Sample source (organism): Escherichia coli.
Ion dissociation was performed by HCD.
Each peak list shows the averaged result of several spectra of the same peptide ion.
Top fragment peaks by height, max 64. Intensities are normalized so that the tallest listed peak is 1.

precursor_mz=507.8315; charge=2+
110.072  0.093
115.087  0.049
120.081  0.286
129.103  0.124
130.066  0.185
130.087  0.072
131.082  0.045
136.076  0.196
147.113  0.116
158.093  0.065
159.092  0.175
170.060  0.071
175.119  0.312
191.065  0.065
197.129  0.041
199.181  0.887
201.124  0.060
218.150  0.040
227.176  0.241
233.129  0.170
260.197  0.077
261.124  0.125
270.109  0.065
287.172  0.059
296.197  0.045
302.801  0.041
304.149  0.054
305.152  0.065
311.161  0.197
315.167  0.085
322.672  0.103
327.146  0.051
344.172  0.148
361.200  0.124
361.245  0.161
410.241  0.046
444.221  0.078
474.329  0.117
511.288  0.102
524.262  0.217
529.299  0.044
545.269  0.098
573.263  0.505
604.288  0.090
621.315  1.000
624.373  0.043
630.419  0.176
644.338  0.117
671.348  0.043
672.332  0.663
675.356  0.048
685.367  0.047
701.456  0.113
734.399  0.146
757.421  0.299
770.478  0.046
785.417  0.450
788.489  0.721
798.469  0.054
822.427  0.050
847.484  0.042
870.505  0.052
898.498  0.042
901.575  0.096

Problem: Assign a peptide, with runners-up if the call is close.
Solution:
- LLSAGVLTLK, firm, 99%

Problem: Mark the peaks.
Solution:
147.113,y1
260.197,y2
361.245,y3
474.329,y4
630.419,y6
701.456,y7
788.489,y8
901.575,y9
227.176,b2
129.103,y1-H2O
130.087,y1-NH3
770.478,y8-H2O
296.197,b3-H2O
199.181,a2
315.167,SAGV internal

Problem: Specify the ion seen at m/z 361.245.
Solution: The identity of the m/z 361.245 peak is y3: the last 3 residues (TLK), charge 1+.

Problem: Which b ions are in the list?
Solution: b2.

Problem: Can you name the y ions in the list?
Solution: y1, y2, y3, y4, y6, y7, y8 and y9.